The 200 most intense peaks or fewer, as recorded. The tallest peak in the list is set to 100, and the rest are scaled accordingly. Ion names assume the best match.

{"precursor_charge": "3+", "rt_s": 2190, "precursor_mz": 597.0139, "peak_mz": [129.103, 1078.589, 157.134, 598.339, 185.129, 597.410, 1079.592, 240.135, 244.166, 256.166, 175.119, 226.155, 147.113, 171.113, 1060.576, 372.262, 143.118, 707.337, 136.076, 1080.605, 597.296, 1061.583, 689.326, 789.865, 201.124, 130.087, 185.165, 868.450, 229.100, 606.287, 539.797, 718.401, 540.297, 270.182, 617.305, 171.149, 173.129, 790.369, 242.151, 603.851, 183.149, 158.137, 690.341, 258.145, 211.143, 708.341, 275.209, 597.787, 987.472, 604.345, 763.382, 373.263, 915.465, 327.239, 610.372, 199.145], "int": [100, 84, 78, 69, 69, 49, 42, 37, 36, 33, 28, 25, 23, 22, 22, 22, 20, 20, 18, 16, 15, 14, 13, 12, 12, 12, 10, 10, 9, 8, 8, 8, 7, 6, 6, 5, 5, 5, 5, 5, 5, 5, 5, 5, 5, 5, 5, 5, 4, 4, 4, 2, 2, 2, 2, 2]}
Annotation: y1 at 147.113, y2 at 275.209, y3 at 372.262, y5 at 610.372, y7 at 868.450, y9 at 1078.589, y9++ at 539.797, y10++ at 603.851, b2 at 185.129, b3 at 256.166, y1-H2O at 129.103, y1-NH3 at 130.087, y9-H2O at 1060.576, a2 at 157.134, AV-CO internal at 143.118, AV internal at 171.113, VV-CO internal at 171.149, PI-CO internal at 183.149, VV internal at 199.145, PI internal at 211.143, KP internal at 226.155, EK-H2O internal at 240.135, EK internal at 258.145, AVV internal at 270.182, PIEEH internal at 606.287, PIEEHT internal at 707.337, a2 isotope at 158.137, y3 isotope at 373.263, y9++ isotope at 540.297, PIEEHT internal isotope at 708.341, y9-H2O isotope at 1061.583, y9 isotope at 1079.592
Rank 1: ALAVVEKPIEEHTPKK
Estimated probability: 99%
Modifications: none | Precursor error: +3.0 ppm | Explained intensity: 67% | Bonds covered: 9 of 15 | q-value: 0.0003 | From protein: Remorin (DBP, O80837) | Species: Arabidopsis thaliana | Neutral mass: 1788.020 Da

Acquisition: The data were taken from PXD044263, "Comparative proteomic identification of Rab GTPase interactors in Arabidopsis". The sample under study is from Arabidopsis thaliana. The sample: strain: Col-0; material: roots; treatment: naphthyl acetic acid; dose: 5 µM; time: 3 days after treatment (17 days growth); medium: 0.3x Murashige and Skoog, 1% sucrose, liquid; extract: anti-GFP co-immunoprecipitation of crosslinked microsomes. The proteins underwent trypsin digestion. MS/MS acquired on Q Exactive.